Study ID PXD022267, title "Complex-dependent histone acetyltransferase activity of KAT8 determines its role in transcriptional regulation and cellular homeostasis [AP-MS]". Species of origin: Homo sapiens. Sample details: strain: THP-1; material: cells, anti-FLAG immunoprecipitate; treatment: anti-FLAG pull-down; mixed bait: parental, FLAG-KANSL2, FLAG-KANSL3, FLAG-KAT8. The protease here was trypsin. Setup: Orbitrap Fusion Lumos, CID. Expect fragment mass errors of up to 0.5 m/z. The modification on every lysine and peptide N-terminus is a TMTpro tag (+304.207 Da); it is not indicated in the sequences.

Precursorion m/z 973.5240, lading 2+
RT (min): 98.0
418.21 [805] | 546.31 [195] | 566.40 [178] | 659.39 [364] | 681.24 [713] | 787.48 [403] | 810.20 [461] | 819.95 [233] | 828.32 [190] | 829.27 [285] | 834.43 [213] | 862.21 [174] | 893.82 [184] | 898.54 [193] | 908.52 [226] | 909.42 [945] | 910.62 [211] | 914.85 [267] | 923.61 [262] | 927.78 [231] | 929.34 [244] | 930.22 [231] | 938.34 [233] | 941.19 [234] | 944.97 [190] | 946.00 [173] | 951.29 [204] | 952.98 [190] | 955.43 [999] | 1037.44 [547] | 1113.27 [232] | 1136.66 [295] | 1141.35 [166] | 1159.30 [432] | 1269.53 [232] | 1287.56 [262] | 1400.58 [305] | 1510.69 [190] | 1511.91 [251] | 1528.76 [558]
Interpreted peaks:
b1: 418.21
b2: 546.31
y2: 566.40
b3: 659.39
y3: 681.24
b4: 787.48
y4: 810.20
y5: 909.42
y5 isotope: 910.62
b5: 938.34
b6: 1037.44
b7: 1136.66
y7: 1159.30
y8-H2O: 1269.53
y8: 1287.56
y9: 1400.58
y10-H2O: 1510.69
y10: 1528.76
Peptide candidates:
#1 LQIQC[Trioxidation]VVEDDK (fairly high, 90%)
Modifications: trioxidation on C5; Theoretical neutral mass: 1945.0323 Da; Mass error: +0.6 ppm; Intensity explained: 57%; Backbone bonds with an ion: 9 of 10; Stretches of unproven order: D10-K11